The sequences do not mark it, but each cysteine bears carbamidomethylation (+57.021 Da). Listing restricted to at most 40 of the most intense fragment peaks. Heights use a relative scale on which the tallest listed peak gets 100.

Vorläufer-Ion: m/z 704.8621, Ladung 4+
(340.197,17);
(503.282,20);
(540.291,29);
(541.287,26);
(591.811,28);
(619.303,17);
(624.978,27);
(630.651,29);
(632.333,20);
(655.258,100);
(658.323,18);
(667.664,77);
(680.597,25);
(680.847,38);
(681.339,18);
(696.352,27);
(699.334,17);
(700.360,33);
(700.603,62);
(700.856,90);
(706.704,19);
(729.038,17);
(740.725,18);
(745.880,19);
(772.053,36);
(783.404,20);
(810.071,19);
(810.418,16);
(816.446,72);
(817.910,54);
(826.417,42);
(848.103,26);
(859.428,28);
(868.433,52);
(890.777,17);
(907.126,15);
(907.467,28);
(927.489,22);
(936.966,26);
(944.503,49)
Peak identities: 340.197: b4, 503.282: y4, 541.287: y9 2+, 591.811: y10 2+, 624.978: b18 3+, 667.664: b19 3+, 680.597: y25 4+, 680.847: y25 4+ iso1, 699.334: b7, 700.360: precursor-H2O 4+, 700.603: precursor-NH3 4+, 700.856: precursor-NH3 4+ iso1, 706.704: y19 3+, 729.038: b21 3+, 772.053: b22 3+, 783.404: y21 3+, 816.446: y7, 817.910: b16 2+, 826.417: y22 3+, 859.428: b17-H2O 2+, 868.433: b17 2+, 890.777: b25 3+, 907.126: y25 3+, 907.467: y25 3+ iso1, 927.489: y8-NH3, 936.966: b18 2+, 944.503: y8
Possible identities: {"PGGKEETPGQRPAVTETHQLAELNEK": "90%"}
Mods: none
Molecular formula: C119H194N36O43
Calculated mass: 2815.4100 Da
Precursor mass error: +3.3 ppm
Organism: Homo sapiens
Neutral mass: 2815.419 Da

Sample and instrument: Material from Homo sapiens was analysed. Recorded for this sample: strain: HEK293T; material: cells. Fragmentation by HCD.